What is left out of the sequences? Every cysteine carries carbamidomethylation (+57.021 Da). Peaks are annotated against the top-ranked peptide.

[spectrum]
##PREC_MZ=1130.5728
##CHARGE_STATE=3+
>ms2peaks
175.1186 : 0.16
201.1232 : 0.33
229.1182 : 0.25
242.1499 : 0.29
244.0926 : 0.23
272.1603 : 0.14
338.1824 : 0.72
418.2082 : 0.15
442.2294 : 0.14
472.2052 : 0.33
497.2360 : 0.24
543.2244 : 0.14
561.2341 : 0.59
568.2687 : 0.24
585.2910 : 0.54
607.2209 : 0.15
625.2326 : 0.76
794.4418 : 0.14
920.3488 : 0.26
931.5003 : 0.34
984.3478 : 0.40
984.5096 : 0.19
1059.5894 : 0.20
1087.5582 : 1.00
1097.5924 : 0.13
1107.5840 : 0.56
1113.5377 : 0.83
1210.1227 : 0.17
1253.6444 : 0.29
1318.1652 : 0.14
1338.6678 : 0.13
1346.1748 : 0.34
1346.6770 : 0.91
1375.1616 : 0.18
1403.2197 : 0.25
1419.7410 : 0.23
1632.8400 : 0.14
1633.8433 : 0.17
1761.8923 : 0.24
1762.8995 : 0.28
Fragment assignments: 175.1186 y1; 201.1232 a2; 229.1182 b2; 472.2052 b4; 568.2687 b5-NH3; 585.2910 b5; 794.4418 y6; 931.5003 y7; 1059.5894 y8; 1210.1227 y20^2; 1253.6444 y21^2; 1318.1652 y22^2; 1346.6770 y23^2; 1403.2197 y24^2; 1419.7410 y11; 1633.8433 y13; 1762.8995 y14
Peptide candidates: {"DIENLIGESGFPELIEN[Deamidated]VCSLKHEYTLIR": "98%"}
Modified residues: deamidation on N17; Elemental formula: C150H237N37O50S; Theoretical neutral mass: 3388.6861 Da; Error: +3.1 ppm; Cleavages seen: 14 of 28; Neutral mass: 3388.697 Da

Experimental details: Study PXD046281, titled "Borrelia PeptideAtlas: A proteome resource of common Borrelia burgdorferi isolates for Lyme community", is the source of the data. The sample analysed here came from Borreliella burgdorferi. Experimental condition: run type: fraction series; strain: B31-5A4; extract: total proteome, high pH reversed-phase fractionation; fraction: fraction 7.